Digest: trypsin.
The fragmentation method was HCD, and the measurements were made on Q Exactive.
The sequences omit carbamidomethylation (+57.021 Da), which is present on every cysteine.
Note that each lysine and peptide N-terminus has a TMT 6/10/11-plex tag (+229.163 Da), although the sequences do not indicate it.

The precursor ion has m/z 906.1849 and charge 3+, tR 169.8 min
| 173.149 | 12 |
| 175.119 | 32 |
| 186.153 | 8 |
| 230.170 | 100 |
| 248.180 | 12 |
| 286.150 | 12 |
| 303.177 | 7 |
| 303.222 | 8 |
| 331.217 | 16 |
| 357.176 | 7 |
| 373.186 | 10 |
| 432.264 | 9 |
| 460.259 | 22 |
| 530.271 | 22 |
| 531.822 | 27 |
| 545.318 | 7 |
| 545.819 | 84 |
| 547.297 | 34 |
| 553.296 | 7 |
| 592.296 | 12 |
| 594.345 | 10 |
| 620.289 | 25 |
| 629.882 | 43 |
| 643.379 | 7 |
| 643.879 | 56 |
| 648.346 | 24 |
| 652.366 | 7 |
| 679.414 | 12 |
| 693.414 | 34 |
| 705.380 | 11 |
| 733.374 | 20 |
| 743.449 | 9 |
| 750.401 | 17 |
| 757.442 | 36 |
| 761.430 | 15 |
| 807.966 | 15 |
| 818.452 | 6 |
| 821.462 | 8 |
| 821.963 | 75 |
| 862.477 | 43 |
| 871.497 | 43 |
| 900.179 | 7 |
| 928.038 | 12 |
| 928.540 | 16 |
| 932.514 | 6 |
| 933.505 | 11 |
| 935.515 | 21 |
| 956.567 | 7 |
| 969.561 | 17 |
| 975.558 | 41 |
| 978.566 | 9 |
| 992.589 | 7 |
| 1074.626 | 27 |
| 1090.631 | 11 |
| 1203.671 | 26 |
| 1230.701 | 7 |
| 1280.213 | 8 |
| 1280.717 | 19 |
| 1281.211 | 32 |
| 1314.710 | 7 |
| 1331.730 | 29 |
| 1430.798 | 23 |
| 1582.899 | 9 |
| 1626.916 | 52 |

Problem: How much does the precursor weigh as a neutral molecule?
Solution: 2715.533 Da, calculated as (m/z − 1.00728) × 3.

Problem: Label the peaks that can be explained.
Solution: y1 at 175.119 | whole tag at 230.170 | y2-17 at 286.150 | y2 at 303.177 | a1 at 303.222 | b1 at 331.217 | int. VQE at 357.176 | int. PFQ at 373.186 | a2 at 432.264 | b2 at 460.259 | y4-17 at 530.271 | b5^2 at 545.819 | y4 at 547.297 | int. PVVQE at 553.296 | a3 at 592.296 | b6^2 at 594.345 | b3 at 620.289 | b7^2 at 643.879 | y5 at 648.346 | int. PVVQEV at 652.366 | b8^2 at 693.414 | a4 at 705.380 | b4 at 733.374 | b9^2 at 757.442 | y6 at 761.430 | b10^2 at 821.963 | y7 at 862.477 | b11^2 at 871.497 | prec-18^3 at 900.179 | b12^2 at 928.038 | b12^2 iso1 at 928.540 | b13-18^2 at 969.561 | y8 at 975.558 | b13^2 at 978.566 | y15^2 at 992.589 | y9 at 1074.626 | b5 at 1090.631 | y10 at 1203.671 | y11-17 at 1314.710 | y11 at 1331.730 | y12 at 1430.798 | y14 at 1626.916

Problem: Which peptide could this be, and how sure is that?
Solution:
- TECIKPVVQEVLTITPFQR	99%

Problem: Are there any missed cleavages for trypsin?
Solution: No missed cleavages.

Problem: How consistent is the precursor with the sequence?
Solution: By calculation the m/z is 906.1872, which means an error of -2.6 ppm.